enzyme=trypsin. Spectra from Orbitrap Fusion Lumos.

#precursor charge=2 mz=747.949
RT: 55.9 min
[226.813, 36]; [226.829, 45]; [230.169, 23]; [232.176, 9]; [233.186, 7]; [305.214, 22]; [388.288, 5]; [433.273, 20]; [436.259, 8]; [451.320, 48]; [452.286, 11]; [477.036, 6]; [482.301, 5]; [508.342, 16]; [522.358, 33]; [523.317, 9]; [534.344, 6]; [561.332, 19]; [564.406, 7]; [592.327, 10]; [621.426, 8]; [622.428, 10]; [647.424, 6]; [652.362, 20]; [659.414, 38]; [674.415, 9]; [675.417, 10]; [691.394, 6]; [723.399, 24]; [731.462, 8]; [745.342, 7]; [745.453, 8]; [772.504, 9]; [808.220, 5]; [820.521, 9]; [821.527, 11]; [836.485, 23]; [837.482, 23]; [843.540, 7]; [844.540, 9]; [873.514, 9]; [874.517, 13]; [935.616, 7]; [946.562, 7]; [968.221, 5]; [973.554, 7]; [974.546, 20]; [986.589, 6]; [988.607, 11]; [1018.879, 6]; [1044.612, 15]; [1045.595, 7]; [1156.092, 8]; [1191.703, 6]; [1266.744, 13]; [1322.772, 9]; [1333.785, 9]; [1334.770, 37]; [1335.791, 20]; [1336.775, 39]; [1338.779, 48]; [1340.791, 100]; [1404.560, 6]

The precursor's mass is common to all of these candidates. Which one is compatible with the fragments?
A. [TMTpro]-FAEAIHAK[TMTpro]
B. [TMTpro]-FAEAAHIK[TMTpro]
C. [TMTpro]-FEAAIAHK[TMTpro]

The answer is A, [TMTpro]-FAEAIHAK[TMTpro].

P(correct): 0.99
Ions assigned: {"y1": 451.320, "y2": 522.358, "y3": 659.414, "y4": 772.504, "y5": 843.540, "b1": 452.286, "b2": 523.317, "b3": 652.362, "b4": 723.399, "b5": 836.485, "b6": 973.554, "cleaved tag": 305.214, "b5 M+1": 837.482}
Another precursor seems to contribute: [TMTpro]-QQLAQLGK[TMTpro], 2+, precursor 747.47. Ions: y2 508.342, b2 561.332, y3 621.426, b3 674.415, b4 745.453, y5 820.521, b5 873.514